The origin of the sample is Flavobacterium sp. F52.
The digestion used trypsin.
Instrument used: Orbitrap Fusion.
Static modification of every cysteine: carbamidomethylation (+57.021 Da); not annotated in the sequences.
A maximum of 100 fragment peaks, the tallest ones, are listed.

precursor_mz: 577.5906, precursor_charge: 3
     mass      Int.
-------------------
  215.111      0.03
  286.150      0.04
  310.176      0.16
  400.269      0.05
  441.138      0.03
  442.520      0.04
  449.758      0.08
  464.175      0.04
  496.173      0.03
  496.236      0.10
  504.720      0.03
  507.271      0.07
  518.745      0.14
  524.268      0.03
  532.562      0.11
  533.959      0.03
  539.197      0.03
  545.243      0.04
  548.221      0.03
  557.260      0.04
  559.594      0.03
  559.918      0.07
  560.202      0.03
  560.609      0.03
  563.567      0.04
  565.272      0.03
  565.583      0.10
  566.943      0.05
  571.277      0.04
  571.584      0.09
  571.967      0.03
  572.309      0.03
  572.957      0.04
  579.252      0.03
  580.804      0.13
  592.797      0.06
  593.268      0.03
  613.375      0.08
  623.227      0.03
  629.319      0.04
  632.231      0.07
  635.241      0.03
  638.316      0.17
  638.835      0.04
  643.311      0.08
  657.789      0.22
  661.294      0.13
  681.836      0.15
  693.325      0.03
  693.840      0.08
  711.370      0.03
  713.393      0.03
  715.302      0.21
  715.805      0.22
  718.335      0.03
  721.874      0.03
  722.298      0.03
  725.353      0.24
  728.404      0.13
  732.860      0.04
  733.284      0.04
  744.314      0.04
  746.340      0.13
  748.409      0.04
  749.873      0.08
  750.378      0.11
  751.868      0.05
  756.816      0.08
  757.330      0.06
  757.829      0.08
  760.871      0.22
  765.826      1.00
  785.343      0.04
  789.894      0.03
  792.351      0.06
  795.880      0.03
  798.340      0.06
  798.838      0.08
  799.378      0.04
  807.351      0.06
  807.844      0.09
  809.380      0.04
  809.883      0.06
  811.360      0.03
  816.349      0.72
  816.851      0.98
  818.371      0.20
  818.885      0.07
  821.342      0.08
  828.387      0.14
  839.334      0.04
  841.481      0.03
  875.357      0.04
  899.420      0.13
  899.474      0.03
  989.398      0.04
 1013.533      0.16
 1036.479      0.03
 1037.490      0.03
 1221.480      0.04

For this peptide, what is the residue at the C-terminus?
Lysine (K).

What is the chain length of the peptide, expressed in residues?
Peptide length = 15 residues.

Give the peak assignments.
310.176 y(2) +YK, 496.236 y(4) +GE, 643.311 y(5) +F, 828.387 y(7) +AN, 899.420 y(8) +A, 1036.479 y(9) +H, 518.745 y(9)^2+, 657.789 y(11)^2+ +YD, 715.302 y(12)^2+ +D, 765.826 y(13)^2+ +T, 816.349 y(14)^2+ +T, 811.360 y(7)-17, 756.816 y(13)-18^2+, 807.351 y(14)-18^2+, 807.844 y(14)-17^2+, 571.584 prec-18^3+, 715.805 y(12)^2+ isotope, 816.851 y(14)^2+ isotope, 1037.490 y(9) isotope

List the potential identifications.
VTTDYDHAANFGEYK
Reliability: secure

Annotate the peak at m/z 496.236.
The ion at m/z 496.236 is y(4), corresponding to the last 4 residues (GEYK), charge 1+.

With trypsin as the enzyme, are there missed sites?
There are none.

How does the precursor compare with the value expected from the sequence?
m/z calculated: 577.5934. Resulting error: -4.9 ppm.

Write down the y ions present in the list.
y2, y4, y5, y7, y8, y9, y11, y12, y13 and y14.